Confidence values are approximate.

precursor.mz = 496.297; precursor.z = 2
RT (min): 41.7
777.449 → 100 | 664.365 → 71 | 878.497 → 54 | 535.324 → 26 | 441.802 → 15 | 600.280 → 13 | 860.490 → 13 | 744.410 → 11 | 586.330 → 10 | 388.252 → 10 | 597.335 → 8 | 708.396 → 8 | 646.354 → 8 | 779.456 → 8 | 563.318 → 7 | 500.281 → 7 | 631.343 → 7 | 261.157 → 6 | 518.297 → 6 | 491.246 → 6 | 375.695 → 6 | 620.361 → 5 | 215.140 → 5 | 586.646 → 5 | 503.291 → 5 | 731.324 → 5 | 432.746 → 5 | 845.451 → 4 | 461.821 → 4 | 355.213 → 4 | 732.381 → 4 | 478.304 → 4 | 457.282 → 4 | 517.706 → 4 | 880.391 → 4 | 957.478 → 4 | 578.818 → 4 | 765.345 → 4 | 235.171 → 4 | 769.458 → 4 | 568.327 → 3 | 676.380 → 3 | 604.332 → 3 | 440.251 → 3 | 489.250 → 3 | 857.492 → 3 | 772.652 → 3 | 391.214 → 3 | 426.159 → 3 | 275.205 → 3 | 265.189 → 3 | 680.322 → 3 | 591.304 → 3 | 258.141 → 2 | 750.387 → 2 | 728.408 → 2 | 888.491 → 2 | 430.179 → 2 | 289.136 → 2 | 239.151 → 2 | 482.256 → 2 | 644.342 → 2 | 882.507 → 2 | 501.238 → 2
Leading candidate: LTLEFLQK, secure, 98%
Chemical formula: C47H78N10O13; Intensity explained: 57%; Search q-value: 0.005; Observed mass: 990.579 Da; Residues the ladder does not order: L6-K8
Interpreted peaks:
777.449 → 100 y_6 | 664.365 → 71 y_5 | 878.497 → 54 y_7 | 535.324 → 26 y_4 | 441.802 → 15 n/a | 600.280 → 13 n/a | 860.490 → 13 y_7-H2O | 744.410 → 11 n/a | 586.330 → 10 n/a | 388.252 → 10 y_3 | 597.335 → 8 n/a | 708.396 → 8 n/a | 646.354 → 8 y_5-H2O | 779.456 → 8 n/a | 563.318 → 7 n/a | 500.281 → 7 n/a | 631.343 → 7 n/a | 261.157 → 6 internal FL | 518.297 → 6 y_4-NH3 | 491.246 → 6 internal TLEF | 375.695 → 6 n/a | 620.361 → 5 n/a | 215.140 → 5 b_2 | 586.646 → 5 n/a | 503.291 → 5 n/a | 731.324 → 5 n/a | 432.746 → 5 n/a | 845.451 → 4 n/a | 461.821 → 4 n/a | 355.213 → 4 n/a | 732.381 → 4 n/a | 478.304 → 4 n/a | 457.282 → 4 n/a | 517.706 → 4 n/a | 880.391 → 4 n/a | 957.478 → 4 n/a | 578.818 → 4 n/a | 765.345 → 4 n/a | 235.171 → 4 n/a | 769.458 → 4 n/a | 568.327 → 3 n/a | 676.380 → 3 n/a | 604.332 → 3 b_5 | 440.251 → 3 n/a | 489.250 → 3 n/a | 857.492 → 3 n/a | 772.652 → 3 n/a | 391.214 → 3 n/a | 426.159 → 3 n/a | 275.205 → 3 n/a | 265.189 → 3 n/a | 680.322 → 3 n/a | 591.304 → 3 n/a | 258.141 → 2 y_2-NH3 | 750.387 → 2 n/a | 728.408 → 2 n/a | 888.491 → 2 n/a | 430.179 → 2 n/a | 289.136 → 2 n/a | 239.151 → 2 n/a | 482.256 → 2 n/a | 644.342 → 2 n/a | 882.507 → 2 n/a | 501.238 → 2 n/a

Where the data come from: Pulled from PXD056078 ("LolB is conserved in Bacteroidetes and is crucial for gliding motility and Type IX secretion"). Sample source (organism): Flavobacterium johnsoniae. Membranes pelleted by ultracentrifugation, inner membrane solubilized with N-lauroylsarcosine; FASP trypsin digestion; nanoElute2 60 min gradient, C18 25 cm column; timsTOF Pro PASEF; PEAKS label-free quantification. The digesting enzyme was trypsin. Instrument for these spectra: timsTOF Pro.